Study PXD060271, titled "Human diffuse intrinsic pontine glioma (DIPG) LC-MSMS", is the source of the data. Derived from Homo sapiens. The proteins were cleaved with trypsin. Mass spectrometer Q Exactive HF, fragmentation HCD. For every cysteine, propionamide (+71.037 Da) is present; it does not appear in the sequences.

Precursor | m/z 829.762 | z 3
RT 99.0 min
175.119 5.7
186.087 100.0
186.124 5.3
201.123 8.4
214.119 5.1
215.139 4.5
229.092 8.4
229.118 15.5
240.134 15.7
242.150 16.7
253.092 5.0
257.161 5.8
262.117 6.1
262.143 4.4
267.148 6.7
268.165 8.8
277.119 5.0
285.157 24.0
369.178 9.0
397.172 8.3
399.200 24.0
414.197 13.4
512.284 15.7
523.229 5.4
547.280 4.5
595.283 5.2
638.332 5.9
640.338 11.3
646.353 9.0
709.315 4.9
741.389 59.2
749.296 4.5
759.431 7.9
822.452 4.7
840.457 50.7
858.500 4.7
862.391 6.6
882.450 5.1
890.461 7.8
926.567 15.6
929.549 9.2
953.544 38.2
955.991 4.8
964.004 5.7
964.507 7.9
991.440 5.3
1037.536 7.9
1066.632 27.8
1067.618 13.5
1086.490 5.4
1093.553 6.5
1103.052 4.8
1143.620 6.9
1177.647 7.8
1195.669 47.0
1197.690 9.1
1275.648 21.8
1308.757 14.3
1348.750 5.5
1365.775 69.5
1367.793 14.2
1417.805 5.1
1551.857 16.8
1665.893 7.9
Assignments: 262.143 y2 +DK | 399.200 y3 +H | 512.284 y4 +L | 640.338 y5 +Q | 741.389 y6 +T | 840.457 y7 +V | 953.544 y8 +L | 1066.632 y9 +L | 1195.669 y10 +E | 1308.757 y11 +I | 1365.775 y12 +G | 1551.857 y13 +W | 1665.893 y14 +N | 890.461 y15++ +N | 964.004 y16++ +F | 1037.536 y17++ +F | 186.087 b2 +AN | 285.157 b3 +V | 414.197 b4 +E | 822.452 y7-H2O | 1177.647 y10-H2O | 1348.750 y12-NH3 | 1093.553 y18-NH3++ | 267.148 b3-H2O | 397.172 b4-NH3 | 257.161 a3 | 186.124 NV-CO internal | 201.123 VT internal | 214.119 NV internal | 229.092 NN internal | 229.118 VE internal | 242.150 QL internal | 253.092 HD internal | 262.117 FN internal | 277.119 EF internal | 523.229 FFNN internal | 964.507 y16++ iso1
Likeliest peptide: ANVEFFNNWGIELLVTQLHDK - near certain, 99%
Chemical formula: C115H171N29O33; Residues the ladder does not order: A1-N2, D20-K21